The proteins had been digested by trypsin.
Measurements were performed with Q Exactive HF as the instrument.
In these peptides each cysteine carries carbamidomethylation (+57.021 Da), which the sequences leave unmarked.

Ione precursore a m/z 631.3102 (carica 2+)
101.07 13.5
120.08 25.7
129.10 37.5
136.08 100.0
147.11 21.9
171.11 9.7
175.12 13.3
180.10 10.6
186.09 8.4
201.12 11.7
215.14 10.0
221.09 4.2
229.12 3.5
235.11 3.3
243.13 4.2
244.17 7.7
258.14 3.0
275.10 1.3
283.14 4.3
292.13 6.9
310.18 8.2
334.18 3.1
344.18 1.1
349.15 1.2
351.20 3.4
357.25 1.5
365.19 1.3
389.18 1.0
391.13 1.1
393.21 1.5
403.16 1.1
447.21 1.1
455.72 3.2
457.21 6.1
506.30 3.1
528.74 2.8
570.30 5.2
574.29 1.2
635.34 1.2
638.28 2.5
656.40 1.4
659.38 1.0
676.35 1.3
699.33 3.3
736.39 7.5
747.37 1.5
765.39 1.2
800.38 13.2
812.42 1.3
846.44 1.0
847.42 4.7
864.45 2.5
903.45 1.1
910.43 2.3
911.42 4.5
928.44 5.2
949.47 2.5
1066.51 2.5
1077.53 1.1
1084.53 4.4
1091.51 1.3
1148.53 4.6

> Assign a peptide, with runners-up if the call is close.
LGYQTELM(ox)YK
Est. probability: 0.99
Other possibilities: none in contention

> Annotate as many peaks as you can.
101.07 imm Q
129.10 y1-H2O
136.08 imm Y
147.11 y1
171.11 b2
215.14 int. EL-CO
221.09 int. GY
243.13 int. EL
292.13 int. YQ
310.18 y2
334.18 b3
344.18 int. TEL
349.15 int. GYQ
393.21 y3-CH4SO
455.72 y7-H2O++
457.21 y3
506.30 y4-CH4SO
570.30 y4
635.34 y5-CH4SO
699.33 y5
736.39 y6-CH4SO
800.38 y6
864.45 y7-CH4SO
910.43 y7-H2O
911.42 y7-NH3
928.44 y7
1084.53 y9-CH4SO
1091.51 y8
1148.53 y9

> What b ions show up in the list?
b2 and b3.